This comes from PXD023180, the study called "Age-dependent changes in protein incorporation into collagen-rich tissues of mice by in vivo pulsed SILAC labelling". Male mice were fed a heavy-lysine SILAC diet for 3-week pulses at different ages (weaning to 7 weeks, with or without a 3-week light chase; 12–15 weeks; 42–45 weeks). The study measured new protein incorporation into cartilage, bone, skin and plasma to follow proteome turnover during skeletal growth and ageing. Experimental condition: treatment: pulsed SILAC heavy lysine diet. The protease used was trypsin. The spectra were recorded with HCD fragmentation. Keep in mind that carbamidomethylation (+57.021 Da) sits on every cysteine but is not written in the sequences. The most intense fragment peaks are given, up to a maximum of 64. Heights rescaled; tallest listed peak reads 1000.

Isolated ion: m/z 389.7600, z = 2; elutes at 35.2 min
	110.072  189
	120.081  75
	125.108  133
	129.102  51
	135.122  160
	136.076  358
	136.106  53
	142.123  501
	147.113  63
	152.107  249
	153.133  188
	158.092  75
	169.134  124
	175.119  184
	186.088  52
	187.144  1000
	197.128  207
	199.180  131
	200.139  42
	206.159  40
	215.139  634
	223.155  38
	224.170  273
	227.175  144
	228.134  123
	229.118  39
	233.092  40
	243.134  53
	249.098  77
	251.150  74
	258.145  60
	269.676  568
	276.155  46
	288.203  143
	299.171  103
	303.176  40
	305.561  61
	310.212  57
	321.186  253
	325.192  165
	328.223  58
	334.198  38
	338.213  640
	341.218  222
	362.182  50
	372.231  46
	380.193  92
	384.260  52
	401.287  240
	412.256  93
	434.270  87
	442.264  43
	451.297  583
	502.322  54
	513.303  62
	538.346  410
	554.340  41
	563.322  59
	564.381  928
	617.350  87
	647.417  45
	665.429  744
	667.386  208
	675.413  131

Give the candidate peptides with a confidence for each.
{"LTLLNAK(+6.02)": "firm"}

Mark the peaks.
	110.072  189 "unassigned"
	120.081  75 "unassigned"
	125.108  133 "unassigned"
	129.102  51 "unassigned"
	135.122  160 "y1-H2O"
	136.076  358 "unassigned"
	136.106  53 "y1-NH3"
	142.123  501 "unassigned"
	147.113  63 "unassigned"
	152.107  249 "unassigned"
	153.133  188 "y1"
	158.092  75 "internal-NA-CO"
	169.134  124 "unassigned"
	175.119  184 "unassigned"
	186.088  52 "internal-NA"
	187.144  1000 "a2"
	197.128  207 "b2-H2O"
	199.180  131 "internal-LL-CO"
	200.139  42 "internal-LN-CO"
	206.159  40 "y2-H2O"
	215.139  634 "b2"
	223.155  38 "unassigned"
	224.170  273 "y2"
	227.175  144 "internal-LL"
	228.134  123 "internal-LN"
	229.118  39 "unassigned"
	233.092  40 "unassigned"
	243.134  53 "unassigned"
	249.098  77 "unassigned"
	251.150  74 "unassigned"
	258.145  60 "unassigned"
	269.676  568 "unassigned"
	276.155  46 "unassigned"
	288.203  143 "unassigned"
	299.171  103 "internal-LNA"
	303.176  40 "unassigned"
	305.561  61 "unassigned"
	310.212  57 "b3-H2O"
	321.186  253 "y3-NH3"
	325.192  165 "unassigned"
	328.223  58 "b3"
	334.198  38 "unassigned"
	338.213  640 "y3"
	341.218  222 "internal-LLN"
	362.182  50 "unassigned"
	372.231  46 "unassigned"
	380.193  92 "unassigned"
	384.260  52 "unassigned"
	401.287  240 "unassigned"
	412.256  93 "internal-LLNA"
	434.270  87 "y4-NH3"
	442.264  43 "internal-TLLN"
	451.297  583 "y4"
	502.322  54 "unassigned"
	513.303  62 "unassigned"
	538.346  410 "unassigned"
	554.340  41 "unassigned"
	563.322  59 "unassigned"
	564.381  928 "y5"
	617.350  87 "unassigned"
	647.417  45 "y6-H2O"
	665.429  744 "y6"
	667.386  208 "unassigned"
	675.413  131 "unassigned"

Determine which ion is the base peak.
Ion: a2. m/z: 187.144. Corresponds to the first 2 residues (LT), charge 1+, minus CO.